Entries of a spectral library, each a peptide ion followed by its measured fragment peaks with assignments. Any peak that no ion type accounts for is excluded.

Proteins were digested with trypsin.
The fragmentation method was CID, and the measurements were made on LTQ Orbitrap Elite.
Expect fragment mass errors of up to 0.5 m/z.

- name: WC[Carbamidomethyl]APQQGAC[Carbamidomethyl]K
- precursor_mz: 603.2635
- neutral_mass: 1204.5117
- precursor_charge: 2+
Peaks
282.13   81 y5 2+
307.24   85 y2
319.19   136 a2
347.13   423 b2
394.87   383 y7 2+
418.17   234 b3
430.32   119 y8 2+
435.23   194 y4
436.25   69 y4 13C
510.15   67 y9 2+
515.27   70 b4
546.35   69 y5-NH3
563.29   94 y5
771.32   84 b6
788.36   999 y7
859.43   920 y8
Confidence in the match: secure

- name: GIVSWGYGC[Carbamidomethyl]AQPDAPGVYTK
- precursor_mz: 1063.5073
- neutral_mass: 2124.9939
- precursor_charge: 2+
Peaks
411.25   46 y3
647.36   35 y6-NH3
664.40   301 y6
665.42   87 y6 13C
735.44   205 y7
736.50   70 y7 13C
745.45   62 b7-H2O
802.52   36 b8-H2O
820.45   24 b8
850.62   28 y8
885.68   41 y16 2+
947.52   999 y9
948.51   364 y9 13C
962.46   42 b9-H2O
1033.44   58 b10-H2O
1034.58   45 b10-H2O 13C
1075.62   32 y10
1146.67   119 y11
1147.68   52 y11 13C
1151.55   31 a11
1161.59   175 b11-H2O
1179.58   495 b11
1180.71   225 b11 13C
1306.73   66 y12
1307.69   57 y12 13C
1363.74   192 y13
1364.67   163 y13 13C
1391.75   93 b13
1444.81   44 b14-H2O
1462.70   283 b14
1463.68   147 b14 13C
1526.80   96 y14
1527.89   35 y14 13C
1583.79   216 y15
1584.87   92 y15 13C
1715.89   105 b17
1716.89   85 b17 13C
Confidence in the match: secure

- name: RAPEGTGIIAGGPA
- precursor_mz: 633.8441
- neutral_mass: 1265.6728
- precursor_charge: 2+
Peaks
187.14   235 y2
244.10   172 y3
301.11   165 y4
372.18   260 y5
454.38   114 b4
467.23   100 y6-H2O
485.24   296 y6
589.33   354 b13 2+
598.37   206 y7
782.44   456 b8
783.47   95 b8 13C
895.50   728 b9
896.64   92 b9 13C
924.51   91 y11-H2O
966.56   624 b10
967.51   231 b10 13C
1023.64   302 b11
1039.50   104 y12
1080.58   999 b12
1081.54   181 b12 13C
Confidence in the match: secure

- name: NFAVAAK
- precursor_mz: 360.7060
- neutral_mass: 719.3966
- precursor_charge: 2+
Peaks
120.07   24 immonium F
129.08   39 y1-H2O
147.06   43 y1
218.15   21 y2
234.10   462 a2
262.09   291 b2
289.17   125 y3
303.65   85 y6 2+
316.12   44 b3-NH3
333.16   70 b3
388.25   224 y4
415.20   29 b4-NH3
441.25   23 y5-H2O
459.28   999 y5
460.23   31 y5 13C
589.36   21 y6-NH3
606.31   54 y6
607.25   16 y6 13C
Confidence in the match: secure